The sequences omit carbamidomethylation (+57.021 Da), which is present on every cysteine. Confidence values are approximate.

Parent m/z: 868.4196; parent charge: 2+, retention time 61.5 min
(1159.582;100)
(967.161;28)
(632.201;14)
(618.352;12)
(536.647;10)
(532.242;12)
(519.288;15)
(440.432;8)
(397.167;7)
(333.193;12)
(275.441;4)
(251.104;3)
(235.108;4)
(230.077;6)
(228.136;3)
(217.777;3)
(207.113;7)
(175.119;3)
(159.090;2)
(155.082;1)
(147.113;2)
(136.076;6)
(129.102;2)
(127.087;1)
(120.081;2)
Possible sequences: {"AYDNLYSYQVSVWK": "90%"}
Formula: C82H114N18O24
Monoisotopic mass: 1734.8253 Da
Share of listed intensity explained: 65%
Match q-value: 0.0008
Protein's organism: Chlamydomonas reinhardtii
Neutral mass: 1734.825 Da
Order not shown by the fragments: A1-Y2, D3-L5, Y6-Q9, S11-V12
Matched peaks:
(1159.582;100) "y9"
(967.161;28) "n/a"
(632.201;14) "n/a"
(618.352;12) "y5"
(536.647;10) "n/a"
(532.242;12) "n/a"
(519.288;15) "y4"
(440.432;8) "n/a"
(397.167;7) "n/a"
(333.193;12) "y2"
(275.441;4) "n/a"
(251.104;3) "int. YS"
(235.108;4) "b2"
(230.077;6) "int. DN"
(228.136;3) "int. NL"
(217.777;3) "n/a"
(207.113;7) "a2"
(175.119;3) "n/a"
(159.090;2) "W immonium"
(155.082;1) "n/a"
(147.113;2) "y1"
(136.076;6) "Y immonium"
(129.102;2) "y1-18"
(127.087;1) "n/a"
(120.081;2) "n/a"

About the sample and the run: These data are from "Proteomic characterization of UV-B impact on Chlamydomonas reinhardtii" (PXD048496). The sample is from Chlamydomonas reinhardtii. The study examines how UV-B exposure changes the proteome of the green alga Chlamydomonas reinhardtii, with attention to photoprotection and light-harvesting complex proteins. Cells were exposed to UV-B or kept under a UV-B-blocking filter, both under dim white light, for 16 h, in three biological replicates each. The sample: material: cells, membrane-enriched pellet; treatment: UV-B; time: 16 h; medium: High Salt Medium. Proteolysis: trypsin. What were the spectra measured on? Q Exactive HF.